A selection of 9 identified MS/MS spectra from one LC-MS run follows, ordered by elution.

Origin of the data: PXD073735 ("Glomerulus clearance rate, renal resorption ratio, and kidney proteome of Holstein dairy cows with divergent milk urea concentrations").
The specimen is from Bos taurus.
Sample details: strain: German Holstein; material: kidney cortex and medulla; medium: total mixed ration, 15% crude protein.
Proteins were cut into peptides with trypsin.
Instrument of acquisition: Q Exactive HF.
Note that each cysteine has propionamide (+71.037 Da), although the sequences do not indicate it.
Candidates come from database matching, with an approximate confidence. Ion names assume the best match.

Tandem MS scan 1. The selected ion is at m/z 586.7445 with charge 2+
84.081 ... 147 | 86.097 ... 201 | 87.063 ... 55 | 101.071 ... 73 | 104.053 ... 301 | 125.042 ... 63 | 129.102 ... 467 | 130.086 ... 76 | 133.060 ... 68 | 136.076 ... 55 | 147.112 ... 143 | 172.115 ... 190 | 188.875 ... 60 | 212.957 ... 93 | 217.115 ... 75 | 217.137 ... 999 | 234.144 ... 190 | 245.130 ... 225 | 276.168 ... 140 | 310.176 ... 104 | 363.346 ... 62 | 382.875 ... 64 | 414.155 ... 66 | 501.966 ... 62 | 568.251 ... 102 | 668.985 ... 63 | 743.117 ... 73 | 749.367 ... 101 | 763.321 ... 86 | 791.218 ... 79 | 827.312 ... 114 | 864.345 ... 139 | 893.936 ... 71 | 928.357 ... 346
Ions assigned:
147.11  y(1)
234.14  y(2)
827.31  y(7)
414.16  y(7)++
928.36  y(8)
245.13  b(2)
129.10  y(1)-H2O
130.09  y(1)-NH3
217.12  y(2)-NH3
217.14  a(2)
84.08  K-NH3 immonium
86.10  L/I immonium
104.05  M immonium
Sequence: MLTSM(+15.99)DEDSK
Confidence: highly likely
Error: +0.6 ppm

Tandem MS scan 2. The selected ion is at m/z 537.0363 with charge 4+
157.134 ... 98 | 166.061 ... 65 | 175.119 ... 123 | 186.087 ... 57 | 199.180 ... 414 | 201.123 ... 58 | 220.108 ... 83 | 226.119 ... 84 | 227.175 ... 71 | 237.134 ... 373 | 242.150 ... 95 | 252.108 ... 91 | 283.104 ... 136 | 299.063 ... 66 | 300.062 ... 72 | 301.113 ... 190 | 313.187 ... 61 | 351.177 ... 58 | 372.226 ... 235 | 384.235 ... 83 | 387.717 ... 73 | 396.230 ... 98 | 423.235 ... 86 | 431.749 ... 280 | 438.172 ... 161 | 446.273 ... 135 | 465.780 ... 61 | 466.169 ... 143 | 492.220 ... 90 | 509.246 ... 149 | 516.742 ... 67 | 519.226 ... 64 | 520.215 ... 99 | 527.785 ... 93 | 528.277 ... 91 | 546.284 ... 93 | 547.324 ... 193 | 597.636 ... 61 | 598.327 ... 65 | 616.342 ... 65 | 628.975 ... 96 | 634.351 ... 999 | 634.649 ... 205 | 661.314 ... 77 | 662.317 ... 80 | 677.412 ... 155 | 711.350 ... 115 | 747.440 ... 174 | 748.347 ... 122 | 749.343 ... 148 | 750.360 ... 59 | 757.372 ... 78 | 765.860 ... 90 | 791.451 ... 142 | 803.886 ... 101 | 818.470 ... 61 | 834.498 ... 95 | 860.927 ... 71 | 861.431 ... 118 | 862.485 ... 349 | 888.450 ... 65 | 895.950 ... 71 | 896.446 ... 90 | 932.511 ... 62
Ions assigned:
372.23  y(3)
711.35  y(11)++
803.89  y(13)++
895.95  y(15)++
597.64  y(15)+++
227.18  b(2)
199.18  a(2)
896.45  y(15)++ M+1
Sequence: LLQALGQHYNHLQEQPQK
Confidence: highly likely
Error: +1.6 ppm
Probable co-eluting peptide: LRNPPVNAISTTVAR, charge 3, m/z 536.98; its peaks: y(1) 175.12, b(3) 384.24, y(4) 446.27, y(5) 547.32, y(6) 634.35, b(6) 677.41, y(7) 747.44, b(7) 791.45, y(8) 818.47, b(8) 862.49, y(9) 932.51

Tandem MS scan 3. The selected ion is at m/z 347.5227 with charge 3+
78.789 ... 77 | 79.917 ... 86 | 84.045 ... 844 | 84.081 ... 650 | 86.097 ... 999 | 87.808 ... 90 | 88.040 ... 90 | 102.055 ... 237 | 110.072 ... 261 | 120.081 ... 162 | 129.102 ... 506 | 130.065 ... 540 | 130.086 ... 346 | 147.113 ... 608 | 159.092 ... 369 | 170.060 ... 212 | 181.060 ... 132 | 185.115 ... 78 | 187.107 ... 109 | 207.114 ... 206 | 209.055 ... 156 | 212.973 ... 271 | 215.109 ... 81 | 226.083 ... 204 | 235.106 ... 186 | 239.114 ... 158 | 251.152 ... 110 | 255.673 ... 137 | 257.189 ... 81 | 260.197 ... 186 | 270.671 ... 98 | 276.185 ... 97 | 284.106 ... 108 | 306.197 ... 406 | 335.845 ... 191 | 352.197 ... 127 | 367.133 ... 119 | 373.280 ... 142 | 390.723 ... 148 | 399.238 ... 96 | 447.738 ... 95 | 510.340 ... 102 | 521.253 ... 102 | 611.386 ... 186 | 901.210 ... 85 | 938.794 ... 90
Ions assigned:
147.11  y(1)
260.20  y(2)
373.28  y(3)
510.34  y(4)
255.67  y(4)++
611.39  y(5)
306.20  y(5)++
399.24  y(6)++
129.10  y(1)-H2O
130.09  y(1)-NH3
390.72  y(6)-NH3++
226.08  b(2)-H2O
102.06  a(1)
239.11  int(TH)
251.15  int(HL)
352.20  int(THL)
84.05  E-H2O immonium
84.08  K-NH3 immonium
86.10  L/I immonium
110.07  H immonium
159.09  W immonium
Sequence: ENWTHLLK
Confidence: almost certain
Error: +1.1 ppm

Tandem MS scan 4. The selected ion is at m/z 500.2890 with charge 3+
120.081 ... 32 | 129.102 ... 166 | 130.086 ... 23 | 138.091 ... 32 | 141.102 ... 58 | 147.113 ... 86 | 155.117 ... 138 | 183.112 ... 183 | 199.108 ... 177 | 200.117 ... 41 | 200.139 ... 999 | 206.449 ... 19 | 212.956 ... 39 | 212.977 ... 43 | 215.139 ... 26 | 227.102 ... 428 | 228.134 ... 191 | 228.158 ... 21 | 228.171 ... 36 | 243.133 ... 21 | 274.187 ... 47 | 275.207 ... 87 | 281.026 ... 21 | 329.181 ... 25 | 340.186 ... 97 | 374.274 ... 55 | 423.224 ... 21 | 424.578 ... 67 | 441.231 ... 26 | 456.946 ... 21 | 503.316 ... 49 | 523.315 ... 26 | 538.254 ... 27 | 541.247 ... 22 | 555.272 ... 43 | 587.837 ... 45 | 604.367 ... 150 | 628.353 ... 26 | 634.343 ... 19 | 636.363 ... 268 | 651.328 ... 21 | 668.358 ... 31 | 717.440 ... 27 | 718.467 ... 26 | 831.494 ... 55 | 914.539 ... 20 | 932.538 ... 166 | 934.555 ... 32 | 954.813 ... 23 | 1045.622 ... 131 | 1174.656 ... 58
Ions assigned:
147.11  y(1)
275.21  y(2)
374.27  y(3)
503.32  y(4)
604.37  y(5)
717.44  y(6)
831.49  y(7)
932.54  y(8)
1045.62  y(9)
523.32  y(9)++
1174.66  y(10)
587.84  y(10)++
636.36  y(11)++
424.58  y(11)+++
228.13  b(2)
668.36  b(6)
129.10  y(1)-H2O
130.09  y(1)-NH3
914.54  y(8)-H2O
651.33  b(6)-NH3
200.14  a(2)
199.11  int(PE-CO)
215.14  int(IT)
227.10  int(PE)
228.17  int(VK)
243.13  int(EI)
329.18  int(ITN)
340.19  int(LPE)
441.23  int(PEIT)
555.27  int(PEITN)
Sequence: NLPEITNITEVKK
Confidence: almost certain
Error: +3.3 ppm

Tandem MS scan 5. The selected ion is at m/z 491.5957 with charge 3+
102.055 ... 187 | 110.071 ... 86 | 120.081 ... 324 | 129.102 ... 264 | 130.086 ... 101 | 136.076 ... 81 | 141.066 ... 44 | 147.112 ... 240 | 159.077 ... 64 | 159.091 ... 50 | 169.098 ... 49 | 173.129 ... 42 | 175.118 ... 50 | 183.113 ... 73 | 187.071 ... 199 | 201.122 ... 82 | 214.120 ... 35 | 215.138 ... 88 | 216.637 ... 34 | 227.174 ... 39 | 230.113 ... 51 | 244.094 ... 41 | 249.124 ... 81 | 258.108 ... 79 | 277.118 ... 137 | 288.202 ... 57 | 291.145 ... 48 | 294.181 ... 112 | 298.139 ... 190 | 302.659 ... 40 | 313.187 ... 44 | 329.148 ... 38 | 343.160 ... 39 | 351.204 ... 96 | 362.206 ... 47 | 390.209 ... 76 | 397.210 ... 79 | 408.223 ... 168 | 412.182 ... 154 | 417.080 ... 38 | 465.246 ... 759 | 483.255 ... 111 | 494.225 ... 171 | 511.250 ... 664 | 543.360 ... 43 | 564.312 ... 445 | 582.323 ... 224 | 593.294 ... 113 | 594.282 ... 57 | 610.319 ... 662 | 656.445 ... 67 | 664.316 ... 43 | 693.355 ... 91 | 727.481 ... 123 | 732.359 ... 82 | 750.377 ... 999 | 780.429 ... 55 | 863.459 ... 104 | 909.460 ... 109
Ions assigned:
147.11  y(1)
294.18  y(2)
351.20  y(3)
408.22  y(4)
465.25  y(5)
564.31  y(6)
693.36  y(7)
750.38  y(8)
863.46  y(9)
397.21  b(4)
511.25  b(5)
610.32  b(6)
780.43  b(8)
909.46  b(9)
129.10  y(1)-H2O
130.09  y(1)-NH3
732.36  y(8)-H2O
494.23  b(5)-NH3
593.29  b(6)-NH3
483.26  a(5)
582.32  a(6)
159.08  int(GE-CO)
169.10  int(PA)
187.07  int(GE)
214.12  int(NV)
244.09  int(EN)
298.14  int(PAE)
343.16  int(ENV)
412.18  int(PAEN)
102.06  E immonium
120.08  F immonium
Sequence: VPAENVLGEVGGGFK
Confidence: almost certain
Error: -1.2 ppm

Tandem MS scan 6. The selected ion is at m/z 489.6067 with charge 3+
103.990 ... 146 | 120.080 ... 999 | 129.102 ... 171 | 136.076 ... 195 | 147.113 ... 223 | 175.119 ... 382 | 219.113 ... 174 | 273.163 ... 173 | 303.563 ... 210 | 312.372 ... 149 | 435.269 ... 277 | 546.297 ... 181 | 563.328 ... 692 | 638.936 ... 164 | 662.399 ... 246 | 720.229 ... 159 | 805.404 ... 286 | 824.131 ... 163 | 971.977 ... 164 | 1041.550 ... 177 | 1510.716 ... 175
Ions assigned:
175.12  y(1)
435.27  y(3)
563.33  y(4)
662.40  y(5)
219.11  b(2)
805.40  b(7)
546.30  y(4)-NH3
120.08  F immonium
Sequence: FADKETLVQFLR
Confidence: highly likely
Error: +3.6 ppm

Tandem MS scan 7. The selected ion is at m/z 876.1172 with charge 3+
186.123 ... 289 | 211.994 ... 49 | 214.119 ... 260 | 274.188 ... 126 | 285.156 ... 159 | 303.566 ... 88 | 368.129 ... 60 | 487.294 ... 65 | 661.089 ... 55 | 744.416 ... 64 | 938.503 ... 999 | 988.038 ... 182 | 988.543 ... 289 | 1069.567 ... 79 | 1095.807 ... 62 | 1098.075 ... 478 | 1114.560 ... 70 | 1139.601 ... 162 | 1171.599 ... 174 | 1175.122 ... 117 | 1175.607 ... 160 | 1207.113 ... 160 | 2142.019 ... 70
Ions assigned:
274.19  y(2)
938.50  y(16)++
988.04  y(17)++
1069.57  y(18)++
1098.08  y(19)++
1171.60  y(20)++
1207.11  y(21)++
214.12  b(2)
285.16  b(3)
1139.60  y(20)-CH4SO++
1175.12  y(21)-CH4SO++
186.12  a(2)
368.13  int(M(+15.99)GY)
988.54  y(17)++ M+1
Sequence: NVAM(+15.99)GYVPYEYSRPGTPLLVEVR
Confidence: highly likely
Error: +1.4 ppm

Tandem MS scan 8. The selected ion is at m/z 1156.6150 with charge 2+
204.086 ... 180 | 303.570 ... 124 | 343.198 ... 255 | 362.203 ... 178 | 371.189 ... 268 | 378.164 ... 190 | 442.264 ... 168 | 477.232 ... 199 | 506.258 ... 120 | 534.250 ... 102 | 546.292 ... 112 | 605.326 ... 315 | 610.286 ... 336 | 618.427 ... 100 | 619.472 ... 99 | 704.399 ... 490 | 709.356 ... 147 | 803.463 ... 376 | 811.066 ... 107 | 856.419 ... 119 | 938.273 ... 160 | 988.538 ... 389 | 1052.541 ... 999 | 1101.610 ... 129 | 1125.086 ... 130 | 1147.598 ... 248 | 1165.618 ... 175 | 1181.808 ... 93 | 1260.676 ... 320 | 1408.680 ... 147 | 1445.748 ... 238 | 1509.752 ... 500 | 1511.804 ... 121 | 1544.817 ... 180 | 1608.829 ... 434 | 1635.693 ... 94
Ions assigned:
362.20  y(3)
610.29  y(5)
709.36  y(6)
856.42  y(7)
1052.54  y(9)
1165.62  y(10)
1509.75  y(13)
1608.83  y(14)
343.20  b(3)
442.26  b(4)
605.33  b(5)
704.40  b(6)
803.46  b(7)
1147.60  b(10)
1260.68  b(11)
988.54  y(9)-CH4SO
1544.82  y(14)-CH4SO
378.16  int(DVY)
477.23  int(DVYV)
506.26  int(KDVY)
Sequence: VKDVYVVTDQIPVFVTM(+15.99)SQK
Confidence: almost certain
Error: +0.9 ppm

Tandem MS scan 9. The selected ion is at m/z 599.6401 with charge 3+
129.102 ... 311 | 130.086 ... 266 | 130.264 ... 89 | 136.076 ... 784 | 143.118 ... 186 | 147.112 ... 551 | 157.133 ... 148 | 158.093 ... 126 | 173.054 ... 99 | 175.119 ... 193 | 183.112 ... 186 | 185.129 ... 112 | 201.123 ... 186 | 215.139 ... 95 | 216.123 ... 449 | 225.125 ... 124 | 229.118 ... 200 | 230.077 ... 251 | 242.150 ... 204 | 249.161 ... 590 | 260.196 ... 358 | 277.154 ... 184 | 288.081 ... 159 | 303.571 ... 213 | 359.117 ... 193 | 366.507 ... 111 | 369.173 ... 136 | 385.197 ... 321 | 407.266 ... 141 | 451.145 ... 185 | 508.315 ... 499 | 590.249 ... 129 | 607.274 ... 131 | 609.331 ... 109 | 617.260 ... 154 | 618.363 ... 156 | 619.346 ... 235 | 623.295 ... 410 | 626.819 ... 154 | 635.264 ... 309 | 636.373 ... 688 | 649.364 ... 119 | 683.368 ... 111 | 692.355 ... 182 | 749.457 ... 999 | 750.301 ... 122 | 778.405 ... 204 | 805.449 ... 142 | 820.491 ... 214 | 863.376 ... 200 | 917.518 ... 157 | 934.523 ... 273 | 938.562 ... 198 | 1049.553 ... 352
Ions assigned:
147.11  y(1)
260.20  y(2)
407.27  y(3)
508.32  y(4)
636.37  y(5)
749.46  y(6)
820.49  y(7)
934.52  y(8)
1049.55  y(9)
277.15  b(2)
635.26  b(6)
863.38  b(8)
129.10  y(1)-H2O
130.09  y(1)-NH3
618.36  y(5)-H2O
619.35  y(5)-NH3
917.52  y(8)-NH3
617.26  b(6)-H2O
249.16  a(2)
607.27  a(6)
157.13  int(AL-CO)
173.05  int(GD)
185.13  int(AL)
201.12  int(LD-CO)
229.12  int(LD)
230.08  int(DN)
242.15  int(LQ)
288.08  int(GDD)
359.12  int(GDDA)
451.15  int(YGDD)
136.08  Y immonium
Sequence: LYGDDALDNALQTFIK
Confidence: almost certain
Error: -0.4 ppm